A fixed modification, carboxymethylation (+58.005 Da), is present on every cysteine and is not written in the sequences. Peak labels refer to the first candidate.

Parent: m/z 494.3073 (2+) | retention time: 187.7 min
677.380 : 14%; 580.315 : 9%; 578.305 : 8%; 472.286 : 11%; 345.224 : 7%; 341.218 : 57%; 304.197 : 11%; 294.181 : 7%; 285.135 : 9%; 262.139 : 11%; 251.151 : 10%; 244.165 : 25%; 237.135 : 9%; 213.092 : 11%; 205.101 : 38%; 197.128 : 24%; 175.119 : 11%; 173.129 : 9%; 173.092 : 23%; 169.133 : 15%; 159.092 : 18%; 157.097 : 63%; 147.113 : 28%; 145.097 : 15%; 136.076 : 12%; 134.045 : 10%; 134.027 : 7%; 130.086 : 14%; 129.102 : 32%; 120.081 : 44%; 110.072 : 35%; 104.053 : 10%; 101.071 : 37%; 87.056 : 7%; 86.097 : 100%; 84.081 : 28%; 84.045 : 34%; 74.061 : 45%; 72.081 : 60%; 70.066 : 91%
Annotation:
y1: 147.113
b2: 173.092
y1-H2O: 129.102
y1-NH3: 130.086
y4-H2O: 472.286
y4-NH3²⁺: 237.135
a1: 74.061
a2: 145.097
a3: 244.165
imm V: 72.081
imm E-H2O: 84.045
imm K-NH3: 84.081
imm L/I: 86.097
ID: TAVLLTELK
Reliability: fairly high, 90%
Modifications: none; Calculated monoisotopic mass: 986.6012 Da; Explained intensity: 42%; Bonds covered: 2 of 8; Species: Callithrix jacchus

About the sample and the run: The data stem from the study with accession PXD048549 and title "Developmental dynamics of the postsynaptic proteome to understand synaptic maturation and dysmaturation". Species listed for the study: Callithrix jacchus and Mus musculus. The sample: health: normal; time: adult; extract: postsynaptic density fraction. Protein cleavage by trypsin. Recorded with HCD fragmentation (instrument: Q Exactive HF-X).